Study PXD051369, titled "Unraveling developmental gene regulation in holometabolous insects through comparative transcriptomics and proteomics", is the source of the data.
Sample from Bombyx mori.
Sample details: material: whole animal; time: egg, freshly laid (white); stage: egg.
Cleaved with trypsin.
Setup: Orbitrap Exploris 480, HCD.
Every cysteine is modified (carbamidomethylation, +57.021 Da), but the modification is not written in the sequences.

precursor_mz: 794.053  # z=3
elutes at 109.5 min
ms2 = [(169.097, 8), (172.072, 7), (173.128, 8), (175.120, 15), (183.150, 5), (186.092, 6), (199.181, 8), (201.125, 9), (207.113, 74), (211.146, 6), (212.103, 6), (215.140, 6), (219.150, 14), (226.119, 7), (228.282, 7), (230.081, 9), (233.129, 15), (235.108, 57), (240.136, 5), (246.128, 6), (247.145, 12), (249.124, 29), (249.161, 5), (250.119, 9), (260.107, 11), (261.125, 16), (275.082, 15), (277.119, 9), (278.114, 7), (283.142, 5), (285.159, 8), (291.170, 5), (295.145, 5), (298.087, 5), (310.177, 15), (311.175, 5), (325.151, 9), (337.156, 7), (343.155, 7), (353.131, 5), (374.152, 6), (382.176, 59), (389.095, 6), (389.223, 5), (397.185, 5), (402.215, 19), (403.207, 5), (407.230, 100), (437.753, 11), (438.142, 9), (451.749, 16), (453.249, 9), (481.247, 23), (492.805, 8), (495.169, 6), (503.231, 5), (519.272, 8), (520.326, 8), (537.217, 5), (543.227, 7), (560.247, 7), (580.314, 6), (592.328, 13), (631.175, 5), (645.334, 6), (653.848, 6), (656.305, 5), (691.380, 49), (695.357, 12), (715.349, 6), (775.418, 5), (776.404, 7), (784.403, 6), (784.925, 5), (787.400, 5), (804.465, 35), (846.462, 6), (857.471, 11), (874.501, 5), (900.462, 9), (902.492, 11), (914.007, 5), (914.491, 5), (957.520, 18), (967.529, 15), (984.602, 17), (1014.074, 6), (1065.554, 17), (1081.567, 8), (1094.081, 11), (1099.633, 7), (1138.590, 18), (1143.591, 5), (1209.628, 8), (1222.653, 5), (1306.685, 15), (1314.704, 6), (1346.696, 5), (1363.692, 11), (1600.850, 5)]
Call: SFFVVCNYGPAGNYLGNIPYK (99%)
Formula: C112H158N26O30S
Calculated monoisotopic mass: 2379.1358 Da
Bonds covered: 14 of 20
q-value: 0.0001
Stretches of unproven order: S1-F2, C6-Y8, G16-I18, Y20-K21
Marked peaks: y3 (407.230) | a2 (207.113) | b3 (382.176) | b2 (235.108) | y6 (691.380) | y7 (804.465) | b4 (481.247) | y10 (1138.590) | int PY (261.125) | int CN (275.082) | int PY-28 (233.129) | y2 (310.177) | y12 (1306.685) | y8 (967.529) | int FV-28 (219.150) | int FV (247.145) | int VC (260.107) | y13 (1363.692) | int NY-28 (250.119) | int CNY (438.142) | a4 (453.249) | y11 (1209.628) | int PA (169.097) | y9 (1081.567) | int LGN (285.159) | int GN (172.072) | int NY (278.114) | int GPA (226.119) | b5 (580.314) | y12^2 (653.848) | int CNYG (495.169) | int VCN (374.152) | y12-17^2 (645.334) | int IP (211.146) | int FF (295.145) | int GPAG (283.142) | int IP-28 (183.150) | int VCNY (537.217)